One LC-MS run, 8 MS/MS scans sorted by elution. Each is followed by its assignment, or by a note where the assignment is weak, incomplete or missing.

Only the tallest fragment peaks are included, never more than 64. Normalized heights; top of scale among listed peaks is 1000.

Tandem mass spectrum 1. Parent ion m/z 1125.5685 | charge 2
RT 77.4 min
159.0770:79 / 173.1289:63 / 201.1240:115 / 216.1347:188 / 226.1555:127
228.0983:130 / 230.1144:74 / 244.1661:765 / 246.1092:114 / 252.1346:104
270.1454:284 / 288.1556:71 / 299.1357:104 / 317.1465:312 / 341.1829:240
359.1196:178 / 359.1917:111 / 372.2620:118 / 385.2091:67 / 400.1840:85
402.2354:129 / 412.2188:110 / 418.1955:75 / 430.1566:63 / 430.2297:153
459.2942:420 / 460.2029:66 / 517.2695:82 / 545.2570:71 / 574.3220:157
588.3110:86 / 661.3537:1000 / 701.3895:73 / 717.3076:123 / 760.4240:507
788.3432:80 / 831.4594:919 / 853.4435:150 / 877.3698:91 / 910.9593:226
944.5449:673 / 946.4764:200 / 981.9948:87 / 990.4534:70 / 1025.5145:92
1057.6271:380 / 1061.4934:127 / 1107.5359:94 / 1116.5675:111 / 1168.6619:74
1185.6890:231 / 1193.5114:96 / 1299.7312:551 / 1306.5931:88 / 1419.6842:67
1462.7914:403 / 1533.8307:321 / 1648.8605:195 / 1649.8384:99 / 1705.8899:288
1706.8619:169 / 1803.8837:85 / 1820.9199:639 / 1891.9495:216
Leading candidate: LSSAAN(deam)GDAYNQLLAVSDSKPK (99%)
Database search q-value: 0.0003
Assignments: internal-SA at 159.0770 | a2 at 173.1289 | b2 at 201.1240 | internal-SK at 216.1347 | y2-18 at 226.1555 | internal-SSA-18 at 228.0983 | internal-SAA at 230.1144 | y2 at 244.1661 | internal-SSA at 246.1092 | b3-18 at 270.1454 | b3 at 288.1556 | internal-SSAA at 317.1465 | b4-18 at 341.1829 | internal-AN(deam)GD at 359.1196 | b4 at 359.1917 | y3 at 372.2620 | a5 at 402.2354 | b5-18 at 412.2188 | internal-SDSK at 418.1955 | b5 at 430.2297 | y4 at 459.2942 | b6 at 545.2570 | y5 at 574.3220 | y6 at 661.3537 | b8 at 717.3076 | y7 at 760.4240 | b9 at 788.3432 | y8 at 831.4594 | y16^2 at 853.4435 | y17^2 at 910.9593 | y9 at 944.5449 | y18^2 at 946.4764 | y19^2 at 981.9948 | y20^2 at 1025.5145 | y10 at 1057.6271 | parent-18^2 at 1116.5675 | y11-17 at 1168.6619 | y11 at 1185.6890 | b12 at 1193.5114 | y12 at 1299.7312 | b13 at 1306.5931 | b14 at 1419.6842 | y13 at 1462.7914 | y14 at 1533.8307 | y15 at 1648.8605 | y16 at 1705.8899 | y17-17 at 1803.8837 | y17 at 1820.9199 | y18 at 1891.9495

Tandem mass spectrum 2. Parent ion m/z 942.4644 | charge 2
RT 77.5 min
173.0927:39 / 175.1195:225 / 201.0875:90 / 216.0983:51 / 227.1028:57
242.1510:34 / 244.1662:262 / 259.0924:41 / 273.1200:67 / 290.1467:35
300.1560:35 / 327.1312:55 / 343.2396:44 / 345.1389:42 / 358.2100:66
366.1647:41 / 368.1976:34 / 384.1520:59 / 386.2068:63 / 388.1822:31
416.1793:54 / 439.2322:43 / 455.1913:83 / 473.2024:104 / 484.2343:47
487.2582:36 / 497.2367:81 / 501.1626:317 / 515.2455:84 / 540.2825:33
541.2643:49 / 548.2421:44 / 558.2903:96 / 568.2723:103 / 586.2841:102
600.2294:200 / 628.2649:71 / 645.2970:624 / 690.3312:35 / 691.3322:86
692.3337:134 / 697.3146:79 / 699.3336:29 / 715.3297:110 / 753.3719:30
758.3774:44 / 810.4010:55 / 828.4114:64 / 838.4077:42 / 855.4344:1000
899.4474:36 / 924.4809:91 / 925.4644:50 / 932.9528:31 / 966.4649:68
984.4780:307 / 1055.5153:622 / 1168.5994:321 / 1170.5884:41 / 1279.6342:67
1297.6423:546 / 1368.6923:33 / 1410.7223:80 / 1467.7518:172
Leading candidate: AESGAGIEIAEPLPGSNDR via the M+1 peak (99%)
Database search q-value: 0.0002
Assignments: a2 at 173.0927 | y1 at 175.1195 | b2 at 201.0875 | internal-SGA at 216.0983 | internal-EP at 227.1028 | internal-AGI at 242.1510 | y2-17 at 273.1200 | y2 at 290.1467 | internal-GIE at 300.1560 | b4-18 at 327.1312 | b4 at 345.1389 | a5 at 388.1822 | b5 at 416.1793 | b6-18 at 455.1913 | b6 at 473.2024 | y9-17^2 at 484.2343 | y5 at 548.2421 | a7 at 558.2903 | b7-18 at 568.2723 | b7 at 586.2841 | y6-17 at 628.2649 | y6 at 645.2970 | b8-18 at 697.3146 | b8 at 715.3297 | y7 at 758.3774 | b9-18 at 810.4010 | b9 at 828.4114 | y8-17 at 838.4077 | y8 at 855.4344 | b10 at 899.4474 | parent-18^2 at 932.9528 | y9-18 at 966.4649 | y9 at 984.4780 | y10 at 1055.5153 | y11 at 1168.5994 | y12-18 at 1279.6342 | y12 at 1297.6423 | y13 at 1410.7223 | y14 at 1467.7518

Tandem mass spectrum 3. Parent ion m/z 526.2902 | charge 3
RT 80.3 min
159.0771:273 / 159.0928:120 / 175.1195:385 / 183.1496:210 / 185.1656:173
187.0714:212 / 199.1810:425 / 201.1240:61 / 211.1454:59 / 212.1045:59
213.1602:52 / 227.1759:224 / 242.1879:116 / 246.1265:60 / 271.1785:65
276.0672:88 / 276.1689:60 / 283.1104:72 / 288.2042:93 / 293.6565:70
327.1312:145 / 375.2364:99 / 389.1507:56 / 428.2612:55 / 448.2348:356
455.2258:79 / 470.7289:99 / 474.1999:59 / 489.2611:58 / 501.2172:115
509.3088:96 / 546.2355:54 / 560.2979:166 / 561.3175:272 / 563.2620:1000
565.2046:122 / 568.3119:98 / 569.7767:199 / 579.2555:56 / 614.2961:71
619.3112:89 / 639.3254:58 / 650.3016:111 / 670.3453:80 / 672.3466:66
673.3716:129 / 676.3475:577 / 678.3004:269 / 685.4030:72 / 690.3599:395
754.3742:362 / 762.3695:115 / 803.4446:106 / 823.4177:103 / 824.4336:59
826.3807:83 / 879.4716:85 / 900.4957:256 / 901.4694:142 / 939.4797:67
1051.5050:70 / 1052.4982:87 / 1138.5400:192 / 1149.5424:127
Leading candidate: ILIVSSD(-h2o)GHLAQWR (50%); or ILIVSS(-h2o)DGHLAQWR (25%); or ILIVS(-h2o)SDGHLAQWR (10%)
Same sequence; the site is what is uncertain.
Assignments, assuming the first: immonium W at 159.0928 | y1 at 175.1195 | a2 at 199.1810 | b2 at 227.1759 | y3 at 489.2611 | y4 at 560.2979 | y10^2 at 569.7767 | y11^2 at 619.3112 | y5 at 673.3716 | y9 at 1051.5050 | y10 at 1138.5400

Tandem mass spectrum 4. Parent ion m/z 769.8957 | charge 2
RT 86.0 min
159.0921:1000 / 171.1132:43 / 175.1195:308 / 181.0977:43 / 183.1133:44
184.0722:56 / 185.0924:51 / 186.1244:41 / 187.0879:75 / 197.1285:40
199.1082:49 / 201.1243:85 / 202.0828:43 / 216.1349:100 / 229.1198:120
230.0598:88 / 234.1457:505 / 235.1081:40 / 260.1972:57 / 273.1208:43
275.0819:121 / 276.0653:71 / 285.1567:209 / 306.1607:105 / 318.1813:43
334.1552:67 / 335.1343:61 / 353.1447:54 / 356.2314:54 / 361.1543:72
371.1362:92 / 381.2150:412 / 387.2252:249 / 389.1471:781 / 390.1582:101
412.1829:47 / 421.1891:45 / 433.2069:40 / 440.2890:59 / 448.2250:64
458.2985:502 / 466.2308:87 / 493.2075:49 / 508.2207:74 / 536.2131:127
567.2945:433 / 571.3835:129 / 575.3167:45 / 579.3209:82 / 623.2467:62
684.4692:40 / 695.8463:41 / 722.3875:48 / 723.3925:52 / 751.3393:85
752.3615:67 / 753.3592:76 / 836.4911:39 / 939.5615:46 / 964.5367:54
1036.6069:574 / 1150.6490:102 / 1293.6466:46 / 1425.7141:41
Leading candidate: IDC(cam)NPD(-h2o)GTILPTIK (45%); or IDC(cam)NPDGT(-h2o)ILPTIK (40%)
Same sequence; the site is what is uncertain.
Assignments, assuming the first: a2 at 201.1243 | b2 at 229.1198 | y2 at 260.1972 | internal-PD(-h2o)GT at 353.1447 | a3 at 361.1543 | b3-18 at 371.1362 | b3 at 389.1471 | y4-18 at 440.2890 | y4 at 458.2985 | internal-PD(-h2o)GTI at 466.2308 | y5 at 571.3835 | y6 at 684.4692 | y9 at 939.5615 | y10 at 1036.6069 | y11 at 1150.6490 | y12-17 at 1293.6466 | y13 at 1425.7141

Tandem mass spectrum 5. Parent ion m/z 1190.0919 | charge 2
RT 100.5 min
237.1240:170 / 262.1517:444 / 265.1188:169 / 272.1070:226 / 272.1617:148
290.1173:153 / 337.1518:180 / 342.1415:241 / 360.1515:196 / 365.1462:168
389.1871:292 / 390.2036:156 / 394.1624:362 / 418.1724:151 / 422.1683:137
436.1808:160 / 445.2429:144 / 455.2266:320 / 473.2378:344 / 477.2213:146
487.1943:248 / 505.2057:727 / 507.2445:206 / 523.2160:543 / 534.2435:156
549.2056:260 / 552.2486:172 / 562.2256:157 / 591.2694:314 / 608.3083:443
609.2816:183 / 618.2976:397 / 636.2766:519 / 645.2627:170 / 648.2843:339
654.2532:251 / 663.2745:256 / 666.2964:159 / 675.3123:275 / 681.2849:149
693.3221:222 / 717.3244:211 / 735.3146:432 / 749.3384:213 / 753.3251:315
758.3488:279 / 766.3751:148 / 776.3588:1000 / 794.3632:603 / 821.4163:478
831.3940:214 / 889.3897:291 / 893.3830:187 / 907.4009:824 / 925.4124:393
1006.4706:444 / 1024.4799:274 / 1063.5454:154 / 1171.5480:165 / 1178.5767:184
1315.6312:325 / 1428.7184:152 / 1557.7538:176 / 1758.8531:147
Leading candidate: TYEILNSELHDELPALYDSR via the M+1 peak (90%)
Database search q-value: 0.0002
Assignments: a2 at 237.1240 | y2 at 262.1517 | b2 at 265.1188 | y3-17 at 360.1515 | b3 at 394.1624 | b4 at 507.2445 | y4-17 at 523.2160 | b7 at 821.4163 | b9 at 1063.5454 | y10 at 1178.5767 | b11 at 1315.6312 | y12 at 1428.7184 | b13 at 1557.7538 | y15 at 1758.8531

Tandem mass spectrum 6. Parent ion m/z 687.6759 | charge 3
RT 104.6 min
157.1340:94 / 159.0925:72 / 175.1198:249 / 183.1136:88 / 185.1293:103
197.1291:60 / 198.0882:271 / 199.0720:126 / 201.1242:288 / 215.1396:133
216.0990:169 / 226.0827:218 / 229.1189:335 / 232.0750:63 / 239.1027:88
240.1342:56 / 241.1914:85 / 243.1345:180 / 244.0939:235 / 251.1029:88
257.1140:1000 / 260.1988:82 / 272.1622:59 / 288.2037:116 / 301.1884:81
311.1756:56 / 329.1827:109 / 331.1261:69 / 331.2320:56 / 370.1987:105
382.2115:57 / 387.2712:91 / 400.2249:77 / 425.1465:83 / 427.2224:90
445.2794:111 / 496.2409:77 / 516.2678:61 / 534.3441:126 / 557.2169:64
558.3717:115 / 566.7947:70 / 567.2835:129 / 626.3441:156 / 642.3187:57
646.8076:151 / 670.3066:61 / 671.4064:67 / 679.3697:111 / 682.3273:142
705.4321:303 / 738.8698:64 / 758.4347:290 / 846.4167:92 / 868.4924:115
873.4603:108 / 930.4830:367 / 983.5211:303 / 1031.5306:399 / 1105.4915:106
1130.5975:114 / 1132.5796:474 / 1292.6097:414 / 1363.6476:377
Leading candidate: (ac)-VDIGSALAC(cam)TTGDSHFVLR (85%)
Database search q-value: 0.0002
Assignments: internal-AL-28 at 157.1340 | y1 at 175.1198 | internal-AL at 185.1293 | internal-GSA-18 at 198.0882 | internal-GSA at 216.0990 | a2 at 229.1189 | internal-AC(cam) at 232.0750 | b2-18 at 239.1027 | b2 at 257.1140 | internal-SAL at 272.1622 | y2 at 288.2037 | internal-IGSA at 329.1827 | b3 at 370.1987 | y3 at 387.2712 | b4 at 427.2224 | b5-18 at 496.2409 | y9^2 at 516.2678 | y4 at 534.3441 | y10^2 at 566.7947 | b6-18 at 567.2835 | y11^2 at 646.8076 | y5 at 671.4064 | y12^2 at 682.3273 | y13^2 at 738.8698 | y6 at 758.4347 | y16^2 at 846.4167 | y7 at 873.4603 | y8 at 930.4830 | y9 at 1031.5306 | y10 at 1132.5796 | y11 at 1292.6097 | y12 at 1363.6476

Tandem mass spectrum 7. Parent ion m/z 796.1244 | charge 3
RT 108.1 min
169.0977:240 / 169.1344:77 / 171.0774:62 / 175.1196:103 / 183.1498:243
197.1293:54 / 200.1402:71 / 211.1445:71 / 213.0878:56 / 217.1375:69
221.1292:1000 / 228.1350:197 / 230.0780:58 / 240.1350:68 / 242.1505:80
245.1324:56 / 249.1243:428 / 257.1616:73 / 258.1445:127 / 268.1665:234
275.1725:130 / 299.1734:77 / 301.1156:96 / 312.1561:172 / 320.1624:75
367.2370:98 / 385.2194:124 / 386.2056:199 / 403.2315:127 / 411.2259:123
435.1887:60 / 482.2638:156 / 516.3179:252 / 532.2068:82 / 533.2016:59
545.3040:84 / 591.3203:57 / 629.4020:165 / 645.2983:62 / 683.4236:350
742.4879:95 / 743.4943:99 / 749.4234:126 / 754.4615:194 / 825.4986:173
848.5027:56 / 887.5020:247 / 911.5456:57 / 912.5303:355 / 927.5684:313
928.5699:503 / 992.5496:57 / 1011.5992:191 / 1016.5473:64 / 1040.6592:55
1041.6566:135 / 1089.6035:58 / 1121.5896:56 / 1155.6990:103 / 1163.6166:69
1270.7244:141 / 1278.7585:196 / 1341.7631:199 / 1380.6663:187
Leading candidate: DPVVAPAVVSTAPAVVSAAPAVVAAR via the M+1 peak (99%)
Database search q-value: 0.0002
Assignments: y1 at 175.1196 | b2 at 213.0878 | internal-APA at 240.1350 | internal-VAA at 242.1505 | internal-VSA at 258.1445 | internal-VAP at 268.1665 | b3 at 312.1561 | internal-PVVA at 367.2370 | b4 at 411.2259 | b5 at 482.2638 | y7 at 683.4236 | b8 at 749.4234 | y8 at 754.4615 | y9 at 825.4986 | y10 at 912.5303 | y11 at 1011.5992 | b12-18 at 1089.6035 | y14 at 1278.7585

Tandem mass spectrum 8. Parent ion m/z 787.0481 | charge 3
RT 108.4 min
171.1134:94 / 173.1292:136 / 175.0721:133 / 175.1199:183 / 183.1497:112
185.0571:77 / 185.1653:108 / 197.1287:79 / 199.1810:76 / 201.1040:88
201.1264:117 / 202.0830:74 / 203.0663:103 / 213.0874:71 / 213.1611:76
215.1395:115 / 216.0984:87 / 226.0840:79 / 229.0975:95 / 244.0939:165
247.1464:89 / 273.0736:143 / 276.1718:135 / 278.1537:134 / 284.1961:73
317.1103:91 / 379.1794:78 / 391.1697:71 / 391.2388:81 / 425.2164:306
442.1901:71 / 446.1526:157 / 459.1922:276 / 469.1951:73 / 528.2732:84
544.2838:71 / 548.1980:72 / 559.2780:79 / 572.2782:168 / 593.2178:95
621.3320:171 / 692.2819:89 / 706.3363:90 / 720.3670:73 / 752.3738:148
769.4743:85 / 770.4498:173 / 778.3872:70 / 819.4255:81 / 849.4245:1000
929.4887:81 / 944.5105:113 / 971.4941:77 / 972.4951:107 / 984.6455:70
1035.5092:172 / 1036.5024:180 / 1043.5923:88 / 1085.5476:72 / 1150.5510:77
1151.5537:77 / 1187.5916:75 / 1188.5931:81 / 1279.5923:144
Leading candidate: N(deam)SNEFVIFKEDSVPMTEIMK (70%); or NSN(deam)EFVIFKEDSVPMTEIMK (30%)
Same sequence; the site is what is uncertain.
Assignments, assuming the first: a2 at 175.0721 | b2-18 at 185.0571 | b2 at 203.0663 | y2 at 278.1537 | b3 at 317.1103 | y3 at 391.2388 | y7^2 at 425.2164 | b4 at 446.1526 | internal-PMTE at 459.1922 | internal-PMTEI at 572.2782 | b5 at 593.2178 | y5 at 621.3320 | b6 at 692.2819 | y6 at 752.3738 | y7 at 849.4245 | y10 at 1150.5510 | y10 M+1 at 1151.5537 | y11 at 1279.5923

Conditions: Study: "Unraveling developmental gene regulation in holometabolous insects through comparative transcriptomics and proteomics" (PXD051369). Taxon: Bombyx mori. Sample details: material: whole animal; time: pupa, day 3 post-pupation; stage: pupa. Proteins were proteolysed with trypsin. Mass spectrometer: Orbitrap Exploris 480. Fragmentation method: HCD.